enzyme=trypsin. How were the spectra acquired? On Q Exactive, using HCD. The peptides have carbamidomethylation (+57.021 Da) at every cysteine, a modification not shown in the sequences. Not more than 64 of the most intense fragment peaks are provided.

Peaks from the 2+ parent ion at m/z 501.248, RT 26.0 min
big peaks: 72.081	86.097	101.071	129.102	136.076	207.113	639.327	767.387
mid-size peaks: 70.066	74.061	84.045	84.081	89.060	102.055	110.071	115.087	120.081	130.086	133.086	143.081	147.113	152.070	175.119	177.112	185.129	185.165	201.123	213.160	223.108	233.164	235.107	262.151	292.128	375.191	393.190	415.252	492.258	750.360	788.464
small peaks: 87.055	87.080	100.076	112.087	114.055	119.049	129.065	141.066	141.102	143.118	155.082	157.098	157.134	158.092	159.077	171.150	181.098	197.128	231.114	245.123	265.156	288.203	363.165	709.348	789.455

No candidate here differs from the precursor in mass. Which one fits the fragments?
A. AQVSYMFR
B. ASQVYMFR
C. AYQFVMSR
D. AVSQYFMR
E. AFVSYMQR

C
b and y ion matches: 1 for A, 2 for B, 8 for C, 1 for D and 1 for E.

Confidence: firm, 99%
Marked peaks: 72.081 is imm V, 84.045 is imm Q-NH3, 101.071 is imm Q, 112.087 is imm R-NH3, 120.081 is imm F, 136.076 is imm Y, 158.092 is y1-NH3, 175.119 is y1, 207.113 is a2, 231.114 is int VM, 235.107 is b2, 245.123 is y2-NH3, 262.151 is y2, 292.128 is int YQ, 363.165 is b3, 375.191 is y6-H2O^2, 393.190 is y3, 492.258 is y4, 639.327 is y5, 750.360 is y6-NH3, 767.387 is y6